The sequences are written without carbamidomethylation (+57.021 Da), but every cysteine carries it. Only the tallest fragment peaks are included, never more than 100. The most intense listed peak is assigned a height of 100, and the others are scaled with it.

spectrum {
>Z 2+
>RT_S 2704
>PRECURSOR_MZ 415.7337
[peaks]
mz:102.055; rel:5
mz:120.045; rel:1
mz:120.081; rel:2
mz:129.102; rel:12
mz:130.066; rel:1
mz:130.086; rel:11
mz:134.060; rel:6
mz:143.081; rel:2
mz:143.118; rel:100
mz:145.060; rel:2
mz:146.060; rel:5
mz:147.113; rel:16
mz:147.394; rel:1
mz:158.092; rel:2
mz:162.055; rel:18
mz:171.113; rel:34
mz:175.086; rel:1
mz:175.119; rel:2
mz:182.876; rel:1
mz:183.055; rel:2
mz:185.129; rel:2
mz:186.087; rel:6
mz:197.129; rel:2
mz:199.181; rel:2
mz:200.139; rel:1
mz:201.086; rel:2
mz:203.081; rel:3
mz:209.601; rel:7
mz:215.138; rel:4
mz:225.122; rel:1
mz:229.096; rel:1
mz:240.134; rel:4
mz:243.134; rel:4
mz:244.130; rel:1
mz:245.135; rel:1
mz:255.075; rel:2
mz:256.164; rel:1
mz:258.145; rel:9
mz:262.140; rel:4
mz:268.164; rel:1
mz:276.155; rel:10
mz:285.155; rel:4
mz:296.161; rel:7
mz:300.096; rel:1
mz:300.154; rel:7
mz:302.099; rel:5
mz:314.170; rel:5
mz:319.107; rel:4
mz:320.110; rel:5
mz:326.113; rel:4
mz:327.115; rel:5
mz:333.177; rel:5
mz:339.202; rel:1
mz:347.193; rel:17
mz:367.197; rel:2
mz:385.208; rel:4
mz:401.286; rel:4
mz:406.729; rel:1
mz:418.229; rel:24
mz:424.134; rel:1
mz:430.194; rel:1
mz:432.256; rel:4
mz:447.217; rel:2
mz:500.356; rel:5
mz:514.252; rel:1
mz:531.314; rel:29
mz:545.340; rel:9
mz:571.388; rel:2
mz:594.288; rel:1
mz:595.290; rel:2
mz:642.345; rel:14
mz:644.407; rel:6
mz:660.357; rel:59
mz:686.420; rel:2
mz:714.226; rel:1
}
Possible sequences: {"GLELAAEK": 0.99}
Calculated monoisotopic mass: 829.4545 Da; Share of listed intensity explained: 71%; Bonds covered: 6 of 7; Species: Liquorilactobacillus hordei; Measured neutral mass: 829.453 Da; Stretches of unproven order: G1-L2
What each peak is:
147.11: y_1
276.16: y_2
347.19: y_3
418.23: y_4
531.31: y_5
660.36: y_6
171.11: b_2
300.15: b_3
129.10: y_1-H2O
130.09: y_1-NH3
258.15: y_2-H2O
642.35: y_6-H2O
143.12: a_2
406.73: precursor-H2O++
143.08: int. AA
185.13: int. LA
201.09: int. AE
215.14: int. LE-CO
225.12: int. LE-H2O
243.13: int. LE
256.16: int. LAA
296.16: int. ELA-H2O
314.17: int. ELA
385.21: int. ELAA
102.06: immonium E

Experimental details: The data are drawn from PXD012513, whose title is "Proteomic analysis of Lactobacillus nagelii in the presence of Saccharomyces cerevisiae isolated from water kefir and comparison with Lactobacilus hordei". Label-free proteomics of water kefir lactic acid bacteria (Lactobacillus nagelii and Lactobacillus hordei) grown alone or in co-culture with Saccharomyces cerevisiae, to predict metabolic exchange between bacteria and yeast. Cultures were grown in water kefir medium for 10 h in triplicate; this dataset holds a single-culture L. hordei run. The sample: organism: Liquorilactobacillus hordei; strain: TMW 1.1822; material: whole culture cells; treatment: none (single culture); time: 10 hour; medium: water kefir medium. Enzyme: trypsin. Recorded with HCD fragmentation (instrument: Q Exactive HF).